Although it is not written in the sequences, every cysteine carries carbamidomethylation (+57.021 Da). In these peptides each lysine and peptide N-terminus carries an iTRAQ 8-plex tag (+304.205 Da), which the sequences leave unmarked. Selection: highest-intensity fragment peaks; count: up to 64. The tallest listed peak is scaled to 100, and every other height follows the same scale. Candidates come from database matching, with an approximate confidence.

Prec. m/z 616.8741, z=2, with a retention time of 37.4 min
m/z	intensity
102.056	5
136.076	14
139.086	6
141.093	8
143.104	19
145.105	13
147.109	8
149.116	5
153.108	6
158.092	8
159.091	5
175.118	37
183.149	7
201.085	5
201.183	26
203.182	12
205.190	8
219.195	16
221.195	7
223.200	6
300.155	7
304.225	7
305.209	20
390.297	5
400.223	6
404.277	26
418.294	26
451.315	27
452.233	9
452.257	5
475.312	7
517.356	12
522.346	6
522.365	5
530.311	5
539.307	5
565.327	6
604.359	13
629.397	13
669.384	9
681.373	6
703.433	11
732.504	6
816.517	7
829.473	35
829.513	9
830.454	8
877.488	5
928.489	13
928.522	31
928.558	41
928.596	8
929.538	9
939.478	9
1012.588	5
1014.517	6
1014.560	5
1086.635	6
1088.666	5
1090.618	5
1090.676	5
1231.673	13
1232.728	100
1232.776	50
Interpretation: VAEVLLER
Conf.: 0.99
Formula: C48[13C]7H97N14[15N]O16
Calculated monoisotopic mass: 1231.7443 Da
Precursor error: -8.6 ppm
Cleavages seen: 6 of 7
Organism: Felis catus
Observed mass: 1231.734 Da
Identified fragments: 102.056: immonium E | 158.092: y1-17 | 175.118: y1 | 305.209: whole tag | 400.223: y3-17 | 404.277: b1 | 475.312: b2 | 604.359: b3 | 629.397: y5 | 703.433: b4 | 816.517: b5 | 829.473: y7

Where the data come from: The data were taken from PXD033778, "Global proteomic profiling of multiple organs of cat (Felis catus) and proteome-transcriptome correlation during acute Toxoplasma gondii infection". Sample: Felis catus. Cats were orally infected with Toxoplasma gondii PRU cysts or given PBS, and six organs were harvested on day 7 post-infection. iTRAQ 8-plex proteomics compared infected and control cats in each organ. Conditions of this sample: time: 7 days post-infection. The protease here was trypsin. Source instrument: TripleTOF 5600.